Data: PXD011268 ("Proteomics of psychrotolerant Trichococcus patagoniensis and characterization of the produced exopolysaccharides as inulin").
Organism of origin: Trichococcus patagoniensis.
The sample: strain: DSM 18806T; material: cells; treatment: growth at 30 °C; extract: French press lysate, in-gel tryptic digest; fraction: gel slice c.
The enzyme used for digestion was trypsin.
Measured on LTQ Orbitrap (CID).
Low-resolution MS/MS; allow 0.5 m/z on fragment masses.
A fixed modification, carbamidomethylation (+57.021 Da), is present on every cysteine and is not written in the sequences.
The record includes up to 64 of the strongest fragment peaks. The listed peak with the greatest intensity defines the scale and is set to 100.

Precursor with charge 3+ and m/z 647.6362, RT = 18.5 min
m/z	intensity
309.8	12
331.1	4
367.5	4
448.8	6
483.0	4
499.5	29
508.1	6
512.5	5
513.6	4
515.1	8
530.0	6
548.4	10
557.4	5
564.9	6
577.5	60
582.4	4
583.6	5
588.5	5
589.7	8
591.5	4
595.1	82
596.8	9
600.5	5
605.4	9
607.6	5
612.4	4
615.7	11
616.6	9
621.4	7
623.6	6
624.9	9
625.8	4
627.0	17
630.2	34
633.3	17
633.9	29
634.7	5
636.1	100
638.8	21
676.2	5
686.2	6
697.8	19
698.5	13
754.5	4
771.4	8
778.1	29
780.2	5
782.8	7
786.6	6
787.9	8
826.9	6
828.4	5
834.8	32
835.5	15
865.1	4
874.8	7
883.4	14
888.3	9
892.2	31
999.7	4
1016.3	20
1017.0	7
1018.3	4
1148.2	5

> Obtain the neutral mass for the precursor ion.
1939.887 Da; that is (m/z − 1.00728) times 3.

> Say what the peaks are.
309.8 = y5^2, 499.5 = y8^2, 577.5 = y10^2, 595.1 = y15^3, 624.9 = y11-18^2, 633.9 = y11^2, 697.8 = y12^2, 771.4 = b7-17, 778.1 = y13^2, 834.8 = y14^2, 892.2 = y15^2

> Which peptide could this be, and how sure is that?
GTNNCQLGVTYDERTGR [almost certain]

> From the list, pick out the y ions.
y5, y8, y10, y11, y12, y13, y14 and y15.

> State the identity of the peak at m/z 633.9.
The m/z 633.9 peak is y11^2, meaning the last 11 residues (LGVTYDERTGR), charge 2+.